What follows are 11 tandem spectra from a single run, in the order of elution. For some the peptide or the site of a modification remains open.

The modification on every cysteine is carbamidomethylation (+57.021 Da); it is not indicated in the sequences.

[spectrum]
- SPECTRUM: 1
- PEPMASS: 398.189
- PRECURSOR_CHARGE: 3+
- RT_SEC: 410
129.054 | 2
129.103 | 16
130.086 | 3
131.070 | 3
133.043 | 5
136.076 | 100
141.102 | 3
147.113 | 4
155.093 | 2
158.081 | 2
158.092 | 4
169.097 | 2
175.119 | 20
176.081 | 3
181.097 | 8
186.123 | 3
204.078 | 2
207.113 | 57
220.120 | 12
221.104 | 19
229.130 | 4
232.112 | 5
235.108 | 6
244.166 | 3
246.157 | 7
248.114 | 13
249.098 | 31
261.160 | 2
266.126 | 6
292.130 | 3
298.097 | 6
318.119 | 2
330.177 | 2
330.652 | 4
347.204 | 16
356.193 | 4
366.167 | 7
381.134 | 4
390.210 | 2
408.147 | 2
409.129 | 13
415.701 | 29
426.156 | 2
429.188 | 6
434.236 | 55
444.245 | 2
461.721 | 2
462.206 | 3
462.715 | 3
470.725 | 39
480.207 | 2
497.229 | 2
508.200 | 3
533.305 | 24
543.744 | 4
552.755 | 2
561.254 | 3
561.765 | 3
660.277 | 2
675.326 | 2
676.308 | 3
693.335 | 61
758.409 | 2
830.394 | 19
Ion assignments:
133.043 immonium C(cam)
136.076 immonium Y
158.092 y1-NH3
175.119 y1
207.113 a2
229.130 y2-NH3
235.108 b2
246.157 y2
266.126 internal QH
292.130 internal YQ
298.097 internal HC
330.177 y3-NH3
347.204 y3
415.701 y7++
426.156 internal QHC
429.188 internal YQH
434.236 y4
470.725 y8-H2O++
533.305 y5
675.326 y6-H2O
676.308 y6-NH3
693.335 y6
830.394 y7
Top hit: AYQHCVSTAR
Match confidence: near certain
Runners-up: none found
Theoretical neutral mass: 1191.5455 Da
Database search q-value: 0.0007
Species: Mus musculus

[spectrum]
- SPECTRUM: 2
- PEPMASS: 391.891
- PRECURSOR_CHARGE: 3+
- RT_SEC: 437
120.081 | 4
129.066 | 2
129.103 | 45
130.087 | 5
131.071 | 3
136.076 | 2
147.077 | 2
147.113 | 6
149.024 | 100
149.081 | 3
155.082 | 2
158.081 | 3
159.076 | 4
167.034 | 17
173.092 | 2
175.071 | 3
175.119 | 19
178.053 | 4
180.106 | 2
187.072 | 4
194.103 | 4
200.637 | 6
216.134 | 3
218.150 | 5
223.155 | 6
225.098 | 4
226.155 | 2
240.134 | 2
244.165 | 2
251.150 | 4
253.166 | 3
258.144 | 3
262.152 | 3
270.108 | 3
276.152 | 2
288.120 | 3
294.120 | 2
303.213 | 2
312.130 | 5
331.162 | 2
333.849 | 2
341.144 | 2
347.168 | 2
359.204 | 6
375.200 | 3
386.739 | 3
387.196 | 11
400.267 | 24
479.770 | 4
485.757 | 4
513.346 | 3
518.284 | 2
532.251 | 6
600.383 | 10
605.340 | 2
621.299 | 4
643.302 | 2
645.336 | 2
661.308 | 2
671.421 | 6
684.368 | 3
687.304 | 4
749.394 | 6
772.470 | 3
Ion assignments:
175.119 y1
200.637 y3++
216.134 b2
270.108 internal DAT-H2O
288.120 internal DAT
303.213 y2
331.162 b3
386.739 y7++
400.267 y3
479.770 y9++
513.346 y4
600.383 y5
643.302 b7-H2O
661.308 b7
671.421 y6
772.470 y7
Top hit: SKDATASLPKR
Match confidence: near certain
Runners-up: none found
Theoretical neutral mass: 1172.6513 Da
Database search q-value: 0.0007
Species: Mus musculus

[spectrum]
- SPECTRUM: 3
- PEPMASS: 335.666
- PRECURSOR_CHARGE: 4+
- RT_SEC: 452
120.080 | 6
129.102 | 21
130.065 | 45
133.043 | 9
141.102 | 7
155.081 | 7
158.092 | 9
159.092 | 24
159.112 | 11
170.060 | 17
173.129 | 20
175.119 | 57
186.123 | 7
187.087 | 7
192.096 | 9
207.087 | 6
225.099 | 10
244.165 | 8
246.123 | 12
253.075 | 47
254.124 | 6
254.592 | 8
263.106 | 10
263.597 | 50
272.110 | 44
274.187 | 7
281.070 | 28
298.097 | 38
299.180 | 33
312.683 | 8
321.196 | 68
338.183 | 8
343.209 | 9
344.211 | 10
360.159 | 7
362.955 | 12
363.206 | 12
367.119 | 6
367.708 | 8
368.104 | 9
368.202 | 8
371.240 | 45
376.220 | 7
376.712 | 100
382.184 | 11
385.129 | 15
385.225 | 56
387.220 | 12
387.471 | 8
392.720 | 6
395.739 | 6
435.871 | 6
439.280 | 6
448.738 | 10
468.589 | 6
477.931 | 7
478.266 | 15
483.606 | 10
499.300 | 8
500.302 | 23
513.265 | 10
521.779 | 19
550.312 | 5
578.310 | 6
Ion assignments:
133.043 a1
158.092 y1-NH3
159.092 immonium W
175.119 y1
186.123 y3++
207.087 internal HS-H2O
225.099 internal HS
274.187 y2
298.097 b2
312.683 y5-NH3++
321.196 y5++
367.119 b3-H2O
368.202 internal NRP
371.240 y3
376.712 y6-NH3++
385.129 b3
385.225 y6++
478.266 y7++
513.265 y8-NH3++
521.779 y8++
Top hit: CHSWQNRPVR
Match confidence: near certain
Runners-up: none found
Theoretical neutral mass: 1338.6364 Da
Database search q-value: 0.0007
Species: Mus musculus

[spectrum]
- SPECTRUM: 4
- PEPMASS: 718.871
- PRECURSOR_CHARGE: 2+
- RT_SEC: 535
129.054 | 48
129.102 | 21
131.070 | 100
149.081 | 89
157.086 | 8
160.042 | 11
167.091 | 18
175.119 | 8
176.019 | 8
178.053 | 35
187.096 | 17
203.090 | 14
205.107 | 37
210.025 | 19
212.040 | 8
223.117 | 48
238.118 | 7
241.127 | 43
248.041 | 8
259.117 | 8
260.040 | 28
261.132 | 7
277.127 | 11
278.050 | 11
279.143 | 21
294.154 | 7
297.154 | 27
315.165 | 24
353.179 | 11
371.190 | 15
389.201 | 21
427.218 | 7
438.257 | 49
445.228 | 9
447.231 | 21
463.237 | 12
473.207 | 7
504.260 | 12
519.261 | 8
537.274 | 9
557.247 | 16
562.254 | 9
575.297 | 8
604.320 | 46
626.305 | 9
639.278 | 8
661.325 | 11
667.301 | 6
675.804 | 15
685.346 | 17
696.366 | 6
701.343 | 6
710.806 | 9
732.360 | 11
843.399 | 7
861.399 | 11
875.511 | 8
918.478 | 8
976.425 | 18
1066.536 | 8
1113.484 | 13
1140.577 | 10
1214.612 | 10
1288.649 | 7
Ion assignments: none
Top hit: unassigned

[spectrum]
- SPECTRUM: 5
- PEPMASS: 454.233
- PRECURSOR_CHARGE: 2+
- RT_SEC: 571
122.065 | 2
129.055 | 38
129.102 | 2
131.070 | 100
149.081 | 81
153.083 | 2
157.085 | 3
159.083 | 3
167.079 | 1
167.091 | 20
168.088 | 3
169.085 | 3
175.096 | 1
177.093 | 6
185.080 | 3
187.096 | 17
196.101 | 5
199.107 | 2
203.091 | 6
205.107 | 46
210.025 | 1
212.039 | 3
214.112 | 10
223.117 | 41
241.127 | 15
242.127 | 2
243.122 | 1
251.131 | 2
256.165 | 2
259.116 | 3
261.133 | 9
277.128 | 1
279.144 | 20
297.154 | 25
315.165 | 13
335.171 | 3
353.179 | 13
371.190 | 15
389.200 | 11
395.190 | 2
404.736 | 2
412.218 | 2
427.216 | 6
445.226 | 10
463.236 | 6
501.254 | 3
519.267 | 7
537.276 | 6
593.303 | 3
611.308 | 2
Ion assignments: none
Top hit: no confident match

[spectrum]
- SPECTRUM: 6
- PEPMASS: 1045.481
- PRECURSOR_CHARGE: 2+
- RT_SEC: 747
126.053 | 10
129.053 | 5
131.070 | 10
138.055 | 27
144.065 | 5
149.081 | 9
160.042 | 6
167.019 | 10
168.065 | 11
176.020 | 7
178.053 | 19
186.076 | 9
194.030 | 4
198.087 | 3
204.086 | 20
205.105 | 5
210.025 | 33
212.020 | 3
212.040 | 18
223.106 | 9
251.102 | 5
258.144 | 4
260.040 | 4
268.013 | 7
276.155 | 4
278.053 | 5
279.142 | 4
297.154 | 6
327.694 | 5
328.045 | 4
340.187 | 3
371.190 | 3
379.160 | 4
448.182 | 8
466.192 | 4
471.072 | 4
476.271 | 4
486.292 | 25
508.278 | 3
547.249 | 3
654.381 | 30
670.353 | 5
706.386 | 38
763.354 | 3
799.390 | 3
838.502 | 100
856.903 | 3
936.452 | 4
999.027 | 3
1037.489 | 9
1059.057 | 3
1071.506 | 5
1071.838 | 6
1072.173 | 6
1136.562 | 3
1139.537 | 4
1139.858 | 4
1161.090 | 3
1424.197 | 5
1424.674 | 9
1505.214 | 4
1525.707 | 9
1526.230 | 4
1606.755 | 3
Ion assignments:
223.106 a2
251.102 b2
258.144 y2-H2O
276.155 y2
379.160 b3
448.182 b4-H2O
466.192 b4
476.271 y4
547.249 b5-H2O
670.353 y6
763.354 y13++
799.390 y7
936.452 y8
1037.489 y9
1136.562 y10
1424.674 y12
1525.707 y13
1606.755 y14-H2O
Top hit: SYQSVTCQVTHEGHTVEK
Match confidence: near certain
Runners-up: none found
Theoretical neutral mass: 2088.9535 Da
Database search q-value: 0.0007

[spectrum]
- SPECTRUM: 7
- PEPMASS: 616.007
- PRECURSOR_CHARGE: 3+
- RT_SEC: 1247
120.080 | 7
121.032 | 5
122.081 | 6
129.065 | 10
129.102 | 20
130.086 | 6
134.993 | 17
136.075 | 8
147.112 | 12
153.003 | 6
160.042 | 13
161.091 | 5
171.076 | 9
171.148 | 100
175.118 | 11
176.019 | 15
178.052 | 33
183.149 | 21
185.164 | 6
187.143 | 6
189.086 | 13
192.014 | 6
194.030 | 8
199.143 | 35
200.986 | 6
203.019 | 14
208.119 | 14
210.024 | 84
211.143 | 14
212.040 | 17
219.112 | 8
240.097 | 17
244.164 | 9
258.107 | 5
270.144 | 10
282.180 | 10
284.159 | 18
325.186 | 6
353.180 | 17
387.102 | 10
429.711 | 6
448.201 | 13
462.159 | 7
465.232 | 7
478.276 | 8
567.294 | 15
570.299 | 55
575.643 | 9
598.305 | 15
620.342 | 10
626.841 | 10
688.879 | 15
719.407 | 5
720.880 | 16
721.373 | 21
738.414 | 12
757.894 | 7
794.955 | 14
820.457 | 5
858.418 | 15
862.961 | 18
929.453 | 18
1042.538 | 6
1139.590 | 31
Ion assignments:
129.102 y1-H2O
130.086 y1-NH3
147.112 y1
240.097 b2-H2O
258.107 b2
353.180 b3-H2O
620.342 y5
688.879 y12++
719.407 y6
738.414 y13++
794.955 y14++
820.457 y7
Top hit: EQLVLRESATVTCLVK
Match confidence: very likely
Runners-up: none found
Theoretical neutral mass: 1845.0030 Da
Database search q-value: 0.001

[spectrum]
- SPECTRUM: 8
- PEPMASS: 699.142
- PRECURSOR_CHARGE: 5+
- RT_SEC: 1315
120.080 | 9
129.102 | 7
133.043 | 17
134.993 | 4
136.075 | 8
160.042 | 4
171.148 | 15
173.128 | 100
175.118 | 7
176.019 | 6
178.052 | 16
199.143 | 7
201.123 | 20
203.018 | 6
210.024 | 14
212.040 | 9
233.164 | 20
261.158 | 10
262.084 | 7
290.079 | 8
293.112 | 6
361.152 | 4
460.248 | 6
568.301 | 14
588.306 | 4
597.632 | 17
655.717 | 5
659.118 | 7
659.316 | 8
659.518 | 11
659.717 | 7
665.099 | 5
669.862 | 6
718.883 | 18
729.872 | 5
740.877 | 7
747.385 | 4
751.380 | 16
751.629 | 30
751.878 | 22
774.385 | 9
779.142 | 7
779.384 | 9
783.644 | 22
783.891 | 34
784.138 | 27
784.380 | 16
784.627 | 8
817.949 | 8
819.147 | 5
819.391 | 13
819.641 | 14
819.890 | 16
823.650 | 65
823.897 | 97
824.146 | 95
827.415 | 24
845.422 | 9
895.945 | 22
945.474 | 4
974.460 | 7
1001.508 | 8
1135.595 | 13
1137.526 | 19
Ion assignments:
133.043 immonium C(cam)
173.128 a2
175.118 y1
201.123 b2
361.152 b3
597.632 y15+++
659.118 y27^5
659.316 y27^5 isotope
659.518 y27^5 2nd isotope
659.717 y27^5 3rd isotope
669.862 y11++
827.415 y14++
895.945 y15++
945.474 y16++
1001.508 y25+++
Top hit: SLCESEEQRLLEQVHGEEERAHQSILTQR
Match confidence: very likely
Runners-up: none found
Theoretical neutral mass: 3490.6859 Da
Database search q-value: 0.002
Species: Mus musculus

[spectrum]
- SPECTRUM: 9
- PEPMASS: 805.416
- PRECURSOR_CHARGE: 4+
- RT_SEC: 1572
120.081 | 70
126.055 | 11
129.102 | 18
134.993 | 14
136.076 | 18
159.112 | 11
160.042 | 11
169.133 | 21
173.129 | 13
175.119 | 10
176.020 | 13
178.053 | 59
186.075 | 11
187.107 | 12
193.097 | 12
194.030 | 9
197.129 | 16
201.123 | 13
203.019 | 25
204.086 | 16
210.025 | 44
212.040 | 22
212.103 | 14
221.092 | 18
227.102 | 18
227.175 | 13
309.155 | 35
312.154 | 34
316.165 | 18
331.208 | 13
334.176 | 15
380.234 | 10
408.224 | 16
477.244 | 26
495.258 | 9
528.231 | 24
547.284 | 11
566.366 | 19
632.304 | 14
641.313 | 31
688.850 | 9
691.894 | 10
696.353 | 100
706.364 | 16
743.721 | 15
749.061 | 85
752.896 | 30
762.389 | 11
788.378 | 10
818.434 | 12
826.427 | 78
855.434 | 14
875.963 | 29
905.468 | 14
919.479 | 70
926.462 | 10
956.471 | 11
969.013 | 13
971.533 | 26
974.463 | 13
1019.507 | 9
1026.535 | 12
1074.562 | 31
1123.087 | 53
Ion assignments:
120.081 immonium F
129.102 y1-H2O
159.112 a2
169.133 internal PV-CO
187.107 b2
197.129 internal PV
212.103 internal PN
309.155 internal PPN
312.154 internal PVD
316.165 b3-H2O
334.176 b3
408.224 internal PPNV
495.258 internal PPNVS
528.231 internal PVDSE
641.313 internal PVDSEL
696.353 y13++
749.061 y21+++
752.896 y14++
826.427 y15++
875.963 y16++
919.479 y17++
926.462 y9
956.471 b9-H2O
969.013 y18++
1074.562 y20++
1123.087 y21++
Top hit: VSFPVDSELPPNVSVFIPPRDSFSGSGTRK
Match confidence: very likely
Runners-up: none found
Theoretical neutral mass: 3217.6408 Da
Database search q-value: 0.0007

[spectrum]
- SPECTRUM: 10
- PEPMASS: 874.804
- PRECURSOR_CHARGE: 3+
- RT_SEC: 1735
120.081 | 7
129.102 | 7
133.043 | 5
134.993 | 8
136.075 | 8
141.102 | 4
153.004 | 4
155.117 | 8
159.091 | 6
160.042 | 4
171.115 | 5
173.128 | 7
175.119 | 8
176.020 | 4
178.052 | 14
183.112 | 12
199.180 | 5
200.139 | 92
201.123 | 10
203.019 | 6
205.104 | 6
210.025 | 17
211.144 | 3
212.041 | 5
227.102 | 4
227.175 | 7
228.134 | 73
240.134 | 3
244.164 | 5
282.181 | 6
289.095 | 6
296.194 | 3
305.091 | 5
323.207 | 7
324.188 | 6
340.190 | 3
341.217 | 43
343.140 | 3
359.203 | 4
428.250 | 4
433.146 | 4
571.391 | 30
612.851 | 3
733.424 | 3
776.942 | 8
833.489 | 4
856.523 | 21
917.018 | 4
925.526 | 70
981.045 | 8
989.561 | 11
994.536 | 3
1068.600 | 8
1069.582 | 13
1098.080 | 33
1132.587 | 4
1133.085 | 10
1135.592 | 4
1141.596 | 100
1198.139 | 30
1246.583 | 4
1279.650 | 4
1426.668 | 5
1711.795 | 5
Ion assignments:
133.043 immonium C(cam)
173.128 internal IS-CO
175.119 y1
183.112 internal IS-H2O
199.180 internal LI-CO
200.139 a2
201.123 internal IS
227.175 internal LI
228.134 b2
289.095 internal CQ
305.091 internal SGC
323.207 b3-H2O
324.188 b3-NH3
341.217 b3
428.250 b4
433.146 internal SGCQ
571.391 y5
612.851 y11++
733.424 y13++
776.942 y14++
833.489 y15++
856.523 y8
917.018 y17-NH3++
925.526 y17++
981.045 y18-NH3++
989.561 y18++
1068.600 y10
1098.080 y20++
1132.587 y21-H2O++
1133.085 y21-NH3++
1141.596 y21++
1198.139 y22++
Top hit: NLISGCQPSLSLQRPDLGDLLLGR
Match confidence: near certain
Runners-up: none found
Theoretical neutral mass: 2621.3959 Da
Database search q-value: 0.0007

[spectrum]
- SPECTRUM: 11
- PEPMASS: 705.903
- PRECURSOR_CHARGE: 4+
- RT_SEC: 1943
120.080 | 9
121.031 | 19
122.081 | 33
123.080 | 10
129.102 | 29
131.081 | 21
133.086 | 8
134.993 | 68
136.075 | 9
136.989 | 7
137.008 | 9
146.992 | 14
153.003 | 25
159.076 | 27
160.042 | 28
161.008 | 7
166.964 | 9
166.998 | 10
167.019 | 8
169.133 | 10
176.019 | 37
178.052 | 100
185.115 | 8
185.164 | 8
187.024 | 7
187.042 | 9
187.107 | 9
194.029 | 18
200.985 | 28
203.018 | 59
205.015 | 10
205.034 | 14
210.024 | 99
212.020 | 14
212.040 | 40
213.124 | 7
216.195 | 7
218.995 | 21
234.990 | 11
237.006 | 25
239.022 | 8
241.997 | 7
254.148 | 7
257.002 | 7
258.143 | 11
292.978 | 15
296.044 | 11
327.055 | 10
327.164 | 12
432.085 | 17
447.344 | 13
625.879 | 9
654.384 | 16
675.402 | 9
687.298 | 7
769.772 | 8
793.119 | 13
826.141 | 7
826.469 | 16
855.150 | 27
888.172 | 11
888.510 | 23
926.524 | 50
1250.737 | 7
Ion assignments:
131.081 a2
159.076 b2
258.143 b3
327.164 b4-H2O
625.879 y11++
654.384 y12++
793.119 y22+++
855.150 y24+++
888.172 y25+++
888.510 y25+++ isotope
926.524 y8
1250.737 y11
Top hit: SAVSVASLRSELEALGPVKPILEELGR
Match confidence: very likely
Runners-up: none found
Theoretical neutral mass: 2819.5757 Da
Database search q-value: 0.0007
Species: Mus musculus

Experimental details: The sample originates from Mus musculus. Adult mouse testis lysate in nondenaturing buffer; IP with anti-SMG6, anti-SMG7 or rabbit IgG on Dynabeads Protein G; washed; nanoLC (C18, 30 min gradient) Orbitrap MS with HCD data-dependent acquisition. The sample: material: testis lysate; treatment: control immunoprecipitation with rabbit IgG. Proteolysis was carried out with trypsin. The measurements used LTQ Orbitrap Elite as the mass spectrometer and HCD for fragmentation.